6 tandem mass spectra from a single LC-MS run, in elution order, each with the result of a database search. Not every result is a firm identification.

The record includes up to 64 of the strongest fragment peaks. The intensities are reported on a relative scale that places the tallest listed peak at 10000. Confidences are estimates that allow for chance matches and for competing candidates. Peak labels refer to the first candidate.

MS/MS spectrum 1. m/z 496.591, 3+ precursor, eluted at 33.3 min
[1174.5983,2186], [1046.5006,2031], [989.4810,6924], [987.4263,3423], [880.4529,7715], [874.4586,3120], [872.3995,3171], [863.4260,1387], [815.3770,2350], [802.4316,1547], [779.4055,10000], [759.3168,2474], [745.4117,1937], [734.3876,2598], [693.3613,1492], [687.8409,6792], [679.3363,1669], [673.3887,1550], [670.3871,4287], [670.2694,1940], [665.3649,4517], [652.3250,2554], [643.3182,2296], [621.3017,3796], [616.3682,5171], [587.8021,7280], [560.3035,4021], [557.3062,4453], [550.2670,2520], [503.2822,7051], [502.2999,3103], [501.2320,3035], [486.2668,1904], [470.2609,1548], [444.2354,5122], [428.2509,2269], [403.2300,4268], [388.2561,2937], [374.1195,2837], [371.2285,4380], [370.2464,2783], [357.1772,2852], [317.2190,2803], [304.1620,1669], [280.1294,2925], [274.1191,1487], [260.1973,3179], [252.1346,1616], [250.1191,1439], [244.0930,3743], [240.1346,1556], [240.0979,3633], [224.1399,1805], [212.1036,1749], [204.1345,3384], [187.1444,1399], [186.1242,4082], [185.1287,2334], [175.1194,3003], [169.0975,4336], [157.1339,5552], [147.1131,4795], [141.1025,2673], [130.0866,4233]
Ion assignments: {"y9++": 587.8021, "y4": 503.2822, "y8": 989.4810, "y11++": 687.8409, "a2": 157.1339, "y5": 616.3682, "y1": 147.1131, "y3-NH3": 371.2285, "y1-NH3": 130.0866, "y2": 260.1973, "b7": 872.3995, "y7": 874.4586, "internal-AEK(+57.02)D": 501.2320, "y3": 388.2561, "internal-IDQ": 357.1772, "internal-DEE": 374.1195, "y3-H2O": 370.2464, "y10++": 652.3250, "b2": 185.1287, "y10-H2O++": 643.3182, "y9": 1174.5983, "y6": 745.4117, "internal-IDQL": 470.2609}
Best candidate: IAEK(+57.02)DEEIDQLK
Match confidence: speculative
Other possibilities: IAEKD(+57.02)EEIDQLK (speculative); IAEKDE(+57.02)EIDQLK (speculative); IAEKDEE(+57.02)IDQLK (speculative)

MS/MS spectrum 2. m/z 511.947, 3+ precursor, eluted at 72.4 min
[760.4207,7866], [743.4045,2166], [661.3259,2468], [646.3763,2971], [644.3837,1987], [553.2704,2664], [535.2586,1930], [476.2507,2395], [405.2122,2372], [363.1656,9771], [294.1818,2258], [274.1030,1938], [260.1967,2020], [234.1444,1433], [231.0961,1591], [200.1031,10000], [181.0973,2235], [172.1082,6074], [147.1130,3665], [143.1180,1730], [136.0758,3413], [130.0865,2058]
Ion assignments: {"b2": 200.1031, "b3": 363.1656, "y7": 760.4207, "a2": 172.1082, "y1": 147.1130, "Imm-Y": 136.0758, "y6": 646.3763, "b6": 661.3259, "b4": 476.2507, "internal-YLQ": 405.2122, "y1-NH3": 130.0865, "y2": 260.1967, "internal-SAD": 274.1030}
Best candidate: (+57.02)-AAYLQGLNSADLLK
Match confidence: fair

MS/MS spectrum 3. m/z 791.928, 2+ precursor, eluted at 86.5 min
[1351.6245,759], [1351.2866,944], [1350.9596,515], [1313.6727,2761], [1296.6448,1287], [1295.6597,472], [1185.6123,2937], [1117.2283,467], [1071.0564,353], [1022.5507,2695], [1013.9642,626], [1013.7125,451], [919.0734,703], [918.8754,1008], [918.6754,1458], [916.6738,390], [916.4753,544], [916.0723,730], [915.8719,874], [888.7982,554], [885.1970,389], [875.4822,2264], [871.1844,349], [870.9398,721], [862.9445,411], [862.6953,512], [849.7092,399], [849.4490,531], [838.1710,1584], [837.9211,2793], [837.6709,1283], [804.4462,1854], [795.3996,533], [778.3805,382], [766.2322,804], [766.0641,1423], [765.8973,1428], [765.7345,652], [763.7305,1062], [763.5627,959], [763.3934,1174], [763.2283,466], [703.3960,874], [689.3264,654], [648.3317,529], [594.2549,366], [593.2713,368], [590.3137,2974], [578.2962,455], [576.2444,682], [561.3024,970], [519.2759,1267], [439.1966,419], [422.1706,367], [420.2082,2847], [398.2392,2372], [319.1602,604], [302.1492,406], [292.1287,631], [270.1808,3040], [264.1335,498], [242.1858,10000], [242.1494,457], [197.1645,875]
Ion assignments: {"a2": 242.1858, "b2": 270.1808, "y6": 590.3137, "y11": 1185.6123, "y4": 420.2082, "y12": 1313.6727, "y10": 1022.5507, "b3": 398.2392, "y9": 875.4822, "y8": 804.4462, "y12-NH3": 1296.6448, "y5": 519.2759, "b4": 561.3024, "y7": 703.3960, "internal-QY": 292.1287, "y3": 319.1602, "y12-H2O++": 648.3317, "internal-QY-CO": 264.1335, "y12-H2O": 1295.6597, "internal-IQ": 242.1494, "internal-QYF": 439.1966}
Best candidate: (+57.02)-VIQYFATIAVTGDK
Match confidence: fair

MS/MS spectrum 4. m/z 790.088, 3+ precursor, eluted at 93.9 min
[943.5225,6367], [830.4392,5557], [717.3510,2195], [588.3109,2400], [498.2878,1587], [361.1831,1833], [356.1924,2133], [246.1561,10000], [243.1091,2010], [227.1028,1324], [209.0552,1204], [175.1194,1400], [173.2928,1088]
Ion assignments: {"y2": 246.1561, "y8": 943.5225, "y7": 830.4392, "y6": 717.3510, "b3": 356.1924, "b2": 243.1091, "y3": 361.1831, "y1": 175.1194}
Best candidate: NQILNLTTDNANILLQIDN(+0.98)AR
Match confidence: good
PTMs: deamidation on N19; Calculated monoisotopic mass: 2367.2394 Da

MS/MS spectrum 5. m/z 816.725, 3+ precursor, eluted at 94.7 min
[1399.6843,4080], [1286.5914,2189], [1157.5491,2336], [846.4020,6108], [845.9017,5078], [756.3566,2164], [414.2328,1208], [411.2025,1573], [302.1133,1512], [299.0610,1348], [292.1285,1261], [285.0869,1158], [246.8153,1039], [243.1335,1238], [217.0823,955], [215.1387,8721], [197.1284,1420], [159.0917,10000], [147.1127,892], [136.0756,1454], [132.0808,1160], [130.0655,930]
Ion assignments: {"Imm-W": 159.0917, "a2": 215.1387, "y13++ 13C": 846.4020, "y13++": 845.9017, "y11": 1399.6843, "y9": 1157.5491, "y10": 1286.5914, "y6": 756.3566, "b3-H2O": 411.2025, "internal-WD": 302.1133, "Imm-Y": 136.0756, "internal-YQ": 292.1285, "b2": 243.1335, "internal-DT": 217.0823, "y1": 147.1127}
Best candidate: ELWDTLYQLETDK(+57.02)FEFGEK
Match confidence: speculative
Other possibilities: ELWDTLYQLETD(+57.02)KFEFGEK (speculative)

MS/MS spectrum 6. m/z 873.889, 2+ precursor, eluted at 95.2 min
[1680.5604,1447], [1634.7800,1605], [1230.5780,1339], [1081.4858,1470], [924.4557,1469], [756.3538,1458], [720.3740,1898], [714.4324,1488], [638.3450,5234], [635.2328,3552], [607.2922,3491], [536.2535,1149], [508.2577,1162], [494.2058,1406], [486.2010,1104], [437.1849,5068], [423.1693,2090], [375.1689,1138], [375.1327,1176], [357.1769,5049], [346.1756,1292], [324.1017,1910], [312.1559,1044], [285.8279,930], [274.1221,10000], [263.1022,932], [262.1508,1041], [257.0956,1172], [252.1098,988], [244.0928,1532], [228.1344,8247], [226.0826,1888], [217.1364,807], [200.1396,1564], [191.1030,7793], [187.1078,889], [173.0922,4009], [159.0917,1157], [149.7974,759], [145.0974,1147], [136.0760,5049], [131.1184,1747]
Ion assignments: {"b2": 274.1221, "y2": 191.1030, "b3": 437.1849, "Imm-Y": 136.0760, "y2-H2O": 173.0922, "b5": 607.2922, "internal-C(+57.02)YV": 423.1693, "b6": 720.3740, "internal-C(+57.02)YVA": 494.2058, "internal-NEM": 375.1327, "a4": 508.2577, "b4": 536.2535, "y4-H2O": 375.1689}
Best candidate: LC(+57.02)YVALDFENEMATA
Match confidence: good
PTMs: carbamidomethylation on C2; Calculated monoisotopic mass: 1745.7641 Da; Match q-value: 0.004

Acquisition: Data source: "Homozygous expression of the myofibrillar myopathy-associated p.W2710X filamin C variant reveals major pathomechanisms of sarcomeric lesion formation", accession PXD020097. The sample material stems from Mus musculus. Conditions of this sample: material: soleus muscle fiber sarcoplasm, laser-microdissected; extract: tryptic digest. Peptides were produced with trypsin as the protease. The experiment used Q Exactive as its mass spectrometer.